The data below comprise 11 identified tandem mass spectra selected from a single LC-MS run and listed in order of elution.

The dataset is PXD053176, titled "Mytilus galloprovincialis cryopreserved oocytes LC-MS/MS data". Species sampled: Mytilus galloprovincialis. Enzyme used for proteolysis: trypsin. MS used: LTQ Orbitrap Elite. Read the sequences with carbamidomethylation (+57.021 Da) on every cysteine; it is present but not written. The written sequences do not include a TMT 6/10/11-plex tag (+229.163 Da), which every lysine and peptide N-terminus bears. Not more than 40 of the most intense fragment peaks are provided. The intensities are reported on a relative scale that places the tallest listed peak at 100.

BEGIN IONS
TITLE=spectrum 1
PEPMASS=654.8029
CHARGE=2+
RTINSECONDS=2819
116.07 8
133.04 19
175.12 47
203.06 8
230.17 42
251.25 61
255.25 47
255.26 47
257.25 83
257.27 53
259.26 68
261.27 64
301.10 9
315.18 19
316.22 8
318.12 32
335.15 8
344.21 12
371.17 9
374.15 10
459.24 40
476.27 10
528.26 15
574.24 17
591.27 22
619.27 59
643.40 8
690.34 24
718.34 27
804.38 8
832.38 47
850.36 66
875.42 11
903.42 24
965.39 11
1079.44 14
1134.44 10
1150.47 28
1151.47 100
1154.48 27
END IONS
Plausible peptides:
#1 NDCVNAACR 99%
Mods: only the fixed ones | Elemental formula: C47[13C]4H86N17[15N]O18S2 | Bond coverage: 8 of 8
Annotation: {"133.04": "C(cam) immonium", "175.12": "y1", "230.17": "intact tag", "316.22": "a1", "318.12": "y2-NH3", "335.15": "y2", "344.21": "b1", "374.15": "int(CVN)", "459.24": "b2", "574.24": "y5-NH3", "619.27": "b3", "690.34": "y6", "718.34": "b4", "804.38": "a5", "832.38": "b5", "850.36": "y7", "875.42": "a6", "903.42": "b6", "965.39": "y8"}

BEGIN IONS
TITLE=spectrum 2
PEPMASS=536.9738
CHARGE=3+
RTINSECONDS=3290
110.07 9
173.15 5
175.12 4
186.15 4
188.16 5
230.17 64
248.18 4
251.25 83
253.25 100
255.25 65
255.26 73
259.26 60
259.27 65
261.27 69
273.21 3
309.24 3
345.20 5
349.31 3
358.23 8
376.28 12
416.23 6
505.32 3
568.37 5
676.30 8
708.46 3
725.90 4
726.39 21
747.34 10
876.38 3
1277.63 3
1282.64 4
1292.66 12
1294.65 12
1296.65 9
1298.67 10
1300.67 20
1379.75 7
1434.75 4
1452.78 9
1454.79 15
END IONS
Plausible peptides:
#1 ADSEDKEK 90%
Mods: only the fixed ones | Elemental formula: C60[13C]12H120N13[15N]3O24 | Bond coverage: 4 of 7
Annotation: {"230.17": "intact tag", "273.21": "a1", "376.28": "y1", "416.23": "b2", "505.32": "y2", "747.34": "b5"}

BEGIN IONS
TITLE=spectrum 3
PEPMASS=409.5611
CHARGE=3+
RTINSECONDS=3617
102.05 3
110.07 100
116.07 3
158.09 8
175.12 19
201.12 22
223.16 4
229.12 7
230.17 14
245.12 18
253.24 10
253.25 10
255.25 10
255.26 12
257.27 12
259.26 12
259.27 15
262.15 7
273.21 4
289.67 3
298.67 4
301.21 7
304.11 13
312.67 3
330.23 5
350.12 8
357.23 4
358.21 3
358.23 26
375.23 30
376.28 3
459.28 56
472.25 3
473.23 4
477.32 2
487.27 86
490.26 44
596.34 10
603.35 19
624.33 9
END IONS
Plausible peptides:
#1 AGEHIDISR 99%
Mods: only the fixed ones | Elemental formula: C49[13C]4H88N15[15N]O17 | Bond coverage: 8 of 8
Annotation: {"102.05": "E immonium", "110.07": "H immonium", "158.09": "y1-NH3", "175.12": "y1", "201.12": "int(IS)", "229.12": "int(ID)", "230.17": "intact tag", "245.12": "y2-NH3", "262.15": "y2", "273.21": "a1", "301.21": "b1", "312.67": "b4(2+)", "330.23": "a2", "357.23": "y3-H2O", "358.21": "y3-NH3", "358.23": "b2", "375.23": "y3", "459.28": "a3", "472.25": "y4-H2O", "473.23": "y4-NH3", "487.27": "b3", "490.26": "y4", "596.34": "a4", "603.35": "y5", "624.33": "b4"}

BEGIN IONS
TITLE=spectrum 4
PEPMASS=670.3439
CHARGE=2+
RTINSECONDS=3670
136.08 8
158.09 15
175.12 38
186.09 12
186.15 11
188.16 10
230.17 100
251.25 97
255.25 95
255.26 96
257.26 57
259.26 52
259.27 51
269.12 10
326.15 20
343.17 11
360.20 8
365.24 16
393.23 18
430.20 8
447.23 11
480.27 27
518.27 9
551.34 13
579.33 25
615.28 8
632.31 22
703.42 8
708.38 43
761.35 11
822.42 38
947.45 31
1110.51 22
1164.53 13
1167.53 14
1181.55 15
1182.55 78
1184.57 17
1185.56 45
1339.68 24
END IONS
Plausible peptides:
#1 YSVENASGQR 99%
Mods: only the fixed ones | Elemental formula: C53[13C]4H91N16[15N]O20 | Bond coverage: 8 of 9
Annotation: {"136.08": "Y immonium", "158.09": "y1-NH3", "175.12": "y1", "230.17": "intact tag", "343.17": "y3-NH3", "360.20": "y3", "365.24": "a1", "393.23": "b1", "430.20": "y4-NH3", "447.23": "y4", "480.27": "b2", "518.27": "y5", "551.34": "a3", "579.33": "b3", "615.28": "y6-NH3", "632.31": "y6", "708.38": "b4", "761.35": "y7", "822.42": "b5", "947.45": "y9", "1339.68": "parent"}

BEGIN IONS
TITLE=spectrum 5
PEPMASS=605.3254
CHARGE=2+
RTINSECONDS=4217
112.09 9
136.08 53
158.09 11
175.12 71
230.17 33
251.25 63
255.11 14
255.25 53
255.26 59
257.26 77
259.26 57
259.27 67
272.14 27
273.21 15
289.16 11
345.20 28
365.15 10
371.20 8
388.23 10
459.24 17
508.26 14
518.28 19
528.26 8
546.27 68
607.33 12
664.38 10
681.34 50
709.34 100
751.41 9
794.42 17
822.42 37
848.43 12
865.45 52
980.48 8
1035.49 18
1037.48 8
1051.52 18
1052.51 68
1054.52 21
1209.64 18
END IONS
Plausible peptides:
#1 DNSYIVNR 99%
Mods: only the fixed ones | Elemental formula: C49[13C]4H85N14[15N]O17 | Bond coverage: 7 of 7 | From protein: Uncharacterized protein (MGAL_10B011962, A0A8B6DBQ6) | Residues: 27-34 | Taxon: Mytilus galloprovincialis
Annotation: {"112.09": "R-NH3 immonium", "136.08": "Y immonium", "158.09": "y1-NH3", "175.12": "y1", "230.17": "intact tag", "272.14": "y2-NH3", "289.16": "y2", "345.20": "b1", "365.15": "int(NSY)", "371.20": "y3-NH3", "388.23": "y3", "459.24": "b2", "518.28": "a3", "528.26": "b3-H2O", "546.27": "b3", "664.38": "y5", "681.34": "a4", "709.34": "b4", "751.41": "y6", "794.42": "a5", "822.42": "b5", "848.43": "y7-NH3", "865.45": "y7", "1209.64": "parent"}

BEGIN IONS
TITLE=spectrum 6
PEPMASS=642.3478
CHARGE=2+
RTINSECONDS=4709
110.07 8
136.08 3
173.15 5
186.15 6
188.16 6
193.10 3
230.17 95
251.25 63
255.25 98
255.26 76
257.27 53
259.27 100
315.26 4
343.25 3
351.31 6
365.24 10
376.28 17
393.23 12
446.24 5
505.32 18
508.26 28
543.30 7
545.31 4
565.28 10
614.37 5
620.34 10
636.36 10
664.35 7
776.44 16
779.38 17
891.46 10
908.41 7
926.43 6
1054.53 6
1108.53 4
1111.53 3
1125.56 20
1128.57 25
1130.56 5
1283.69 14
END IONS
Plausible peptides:
#1 YDGVDEK 99%
Mods: only the fixed ones | Elemental formula: C51[13C]8H92N10[15N]2O19 | Bond coverage: 6 of 6 | From protein: Cathepsin F (MGAL_10B019007, A0A8B6GN74) | Residues: 505-511 | Taxon: Mytilus galloprovincialis
Annotation: {"136.08": "Y immonium", "230.17": "intact tag", "365.24": "a1", "376.28": "y1", "393.23": "b1", "505.32": "y2", "508.26": "b2", "565.28": "b3", "620.34": "y3", "636.36": "a4", "664.35": "b4", "776.44": "y5", "779.38": "b5", "891.46": "y6", "908.41": "b6", "1283.69": "parent"}

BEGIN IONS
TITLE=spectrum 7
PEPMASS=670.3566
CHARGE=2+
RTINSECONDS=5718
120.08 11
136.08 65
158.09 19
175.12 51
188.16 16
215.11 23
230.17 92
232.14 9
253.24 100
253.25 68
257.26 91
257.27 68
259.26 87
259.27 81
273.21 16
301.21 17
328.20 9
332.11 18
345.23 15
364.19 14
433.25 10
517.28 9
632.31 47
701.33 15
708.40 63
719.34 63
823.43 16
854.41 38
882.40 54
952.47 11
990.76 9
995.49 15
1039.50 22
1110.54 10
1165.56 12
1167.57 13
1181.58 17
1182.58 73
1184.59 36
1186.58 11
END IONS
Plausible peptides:
#1 ASEDSYILGR 99%
Mods: only the fixed ones | Elemental formula: C55[13C]4H95N14[15N]O20 | Bond coverage: 9 of 9
Annotation: {"136.08": "Y immonium", "158.09": "y1-NH3", "175.12": "y1", "215.11": "y2-NH3", "230.17": "intact tag", "232.14": "y2", "273.21": "a1", "301.21": "b1", "328.20": "y3-NH3", "332.11": "int(SED)", "345.23": "y3", "364.19": "int(SYI)", "517.28": "b3", "632.31": "b4", "701.33": "b5-H2O", "708.40": "y6", "719.34": "b5", "823.43": "y7", "854.41": "a6", "882.40": "b6", "952.47": "y8", "995.49": "b7", "1039.50": "y9"}

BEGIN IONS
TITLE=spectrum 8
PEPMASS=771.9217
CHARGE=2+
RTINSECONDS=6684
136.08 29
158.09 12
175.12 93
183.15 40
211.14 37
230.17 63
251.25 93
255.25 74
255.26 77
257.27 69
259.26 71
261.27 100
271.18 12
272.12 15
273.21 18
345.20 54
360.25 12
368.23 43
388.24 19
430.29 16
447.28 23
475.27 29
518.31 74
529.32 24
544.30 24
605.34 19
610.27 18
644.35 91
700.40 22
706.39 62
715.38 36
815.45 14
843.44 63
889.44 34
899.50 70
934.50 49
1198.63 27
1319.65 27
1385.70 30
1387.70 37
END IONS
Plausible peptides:
#1 DIADAQPLISDR 99%
Mods: only the fixed ones | Elemental formula: C63[13C]4H112N17[15N]O23 | Bond coverage: 6 of 11 | From protein: ubiquitinyl hydrolase 1 (MGAL_10B029267, A0A8B6GNA6) | Residues: 27-38 | Taxon: Mytilus galloprovincialis
Annotation: {"158.09": "y1-NH3", "175.12": "y1", "230.17": "intact tag", "345.20": "b1", "430.29": "a2", "529.32": "b3", "644.35": "b4", "700.40": "y6", "715.38": "b5", "815.45": "a6", "843.44": "b6", "899.50": "y8"}

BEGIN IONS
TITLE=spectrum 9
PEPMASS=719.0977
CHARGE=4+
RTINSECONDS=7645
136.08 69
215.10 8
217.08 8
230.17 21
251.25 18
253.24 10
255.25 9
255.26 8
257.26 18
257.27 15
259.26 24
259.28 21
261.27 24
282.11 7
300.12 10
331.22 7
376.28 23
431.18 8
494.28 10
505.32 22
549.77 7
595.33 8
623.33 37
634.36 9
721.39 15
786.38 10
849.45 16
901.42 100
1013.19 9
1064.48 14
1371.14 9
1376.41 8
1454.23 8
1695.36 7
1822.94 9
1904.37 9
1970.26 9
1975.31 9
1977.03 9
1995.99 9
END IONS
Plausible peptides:
#1 TYEYDYTTDVDTTVQGASEEK 99%
Mods: only the fixed ones | Elemental formula: C119[13C]8H191N25[15N]2O48 | Bond coverage: 11 of 20 | From protein: Vitellogenin domain-containing protein (MGAL_10B076141, A0A8B6HLJ4) | Residues: 43-63 | Taxon: Mytilus galloprovincialis
Annotation: {"136.08": "Y immonium", "215.10": "int(DV)", "217.08": "int(TD)", "230.17": "intact tag", "331.22": "b1", "376.28": "y1", "431.18": "int(TDVD)", "494.28": "b2", "505.32": "y2", "595.33": "a3", "623.33": "b3", "634.36": "y3", "721.39": "y4", "786.38": "b4", "849.45": "y6", "901.42": "b5", "1064.48": "b6"}

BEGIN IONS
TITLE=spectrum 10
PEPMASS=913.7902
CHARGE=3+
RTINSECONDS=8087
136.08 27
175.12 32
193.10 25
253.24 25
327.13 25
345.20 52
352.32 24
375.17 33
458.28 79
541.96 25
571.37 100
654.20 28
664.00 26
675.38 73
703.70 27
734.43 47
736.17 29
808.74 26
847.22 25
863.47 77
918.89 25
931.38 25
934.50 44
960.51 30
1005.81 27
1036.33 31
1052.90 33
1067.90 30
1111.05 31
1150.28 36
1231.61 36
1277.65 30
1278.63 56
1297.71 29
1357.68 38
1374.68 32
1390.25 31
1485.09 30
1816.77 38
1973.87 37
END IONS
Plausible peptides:
#1 DLIYEASEQSPSTEVADASTLQR 99%
Mods: only the fixed ones | Elemental formula: C113[13C]4H188N29[15N]O45 | Bond coverage: 12 of 22 | From protein: Xenotropic and polytropic retrovirus receptor 1 (MGAL_10B028413, A0A8B6C1V6) | Residues: 27-49 | Taxon: Mytilus galloprovincialis
Annotation: {"136.08": "Y immonium", "175.12": "y1", "345.20": "b1", "458.28": "b2", "571.37": "b3", "675.38": "y6", "734.43": "b4", "863.47": "b5", "934.50": "b6", "960.51": "y9", "1277.65": "y12", "1278.63": "b9", "1357.68": "y13-NH3", "1374.68": "y13"}

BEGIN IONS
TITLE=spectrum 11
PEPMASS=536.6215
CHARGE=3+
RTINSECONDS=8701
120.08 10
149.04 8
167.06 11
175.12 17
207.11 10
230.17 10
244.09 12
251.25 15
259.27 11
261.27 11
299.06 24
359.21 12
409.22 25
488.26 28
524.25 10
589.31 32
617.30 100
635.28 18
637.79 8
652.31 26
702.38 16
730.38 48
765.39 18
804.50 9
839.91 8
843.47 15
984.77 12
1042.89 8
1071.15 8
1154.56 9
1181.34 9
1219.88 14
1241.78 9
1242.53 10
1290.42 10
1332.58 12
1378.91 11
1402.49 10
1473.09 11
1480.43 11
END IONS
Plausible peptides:
#1 EEELLLQDFSR 99%
Mods: only the fixed ones | Elemental formula: C68[13C]4H115N16[15N]O24 | Bond coverage: 9 of 10 | From protein: Translocon-associated protein subunit gamma (MGAL_10B067768, A0A8B6G4D1) | Residues: 14-24 | Taxon: Mytilus galloprovincialis
Annotation: {"120.08": "F immonium", "175.12": "y1", "230.17": "intact tag", "244.09": "int(QD)", "359.21": "b1", "409.22": "y3", "488.26": "b2", "524.25": "y4", "589.31": "a3", "617.30": "b3", "635.28": "y5-NH3", "652.31": "y5", "702.38": "a4", "730.38": "b4", "765.39": "y6", "843.47": "b5"}